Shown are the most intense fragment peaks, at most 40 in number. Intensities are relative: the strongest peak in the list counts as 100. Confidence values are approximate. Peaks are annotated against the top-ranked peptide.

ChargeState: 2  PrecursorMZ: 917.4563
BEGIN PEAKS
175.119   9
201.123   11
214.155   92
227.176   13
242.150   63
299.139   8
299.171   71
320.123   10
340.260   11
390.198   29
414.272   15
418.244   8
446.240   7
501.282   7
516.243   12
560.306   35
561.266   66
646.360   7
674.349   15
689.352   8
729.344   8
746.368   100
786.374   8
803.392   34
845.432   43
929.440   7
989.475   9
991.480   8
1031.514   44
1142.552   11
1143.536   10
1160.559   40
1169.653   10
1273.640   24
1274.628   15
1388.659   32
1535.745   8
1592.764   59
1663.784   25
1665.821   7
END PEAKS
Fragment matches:
390.198,y3
560.306,y5
689.352,y6
746.368,y7
845.432,y8
1031.514,y9
1160.559,y10
1273.640,y11
1388.659,y12
1535.745,y13
1592.764,y14
1663.784,y15
242.150,b2
299.171,b3
446.240,b4
561.266,b5
674.349,b6
803.392,b7
989.475,b8
729.344,y7-17
1142.552,y10-18
1143.536,y10-17
214.155,a2
418.244,a4
646.360,a6
320.123,internal-GFD
Proposed sequence: (+57.02)-IAGFDIEWVGEGINEK - 85% / something unlisted - 15%
Formula: C83H124N20O27
Intensity explained: 86%
Backbone bonds with an ion: 12 of 15
Source protein: GDP-mannose 4,6-dehydratase (rfbD, O67175)
Residues: 263-278
Observed mass: 1832.898 Da
Residues the ladder does not order: G12-I13, N14-K16

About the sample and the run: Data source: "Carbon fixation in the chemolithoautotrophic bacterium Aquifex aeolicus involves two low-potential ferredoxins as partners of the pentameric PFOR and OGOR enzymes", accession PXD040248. Species sampled: Aquifex aeolicus. The digesting enzyme was trypsin. MS2 spectra: HCD, acquired on Q Exactive.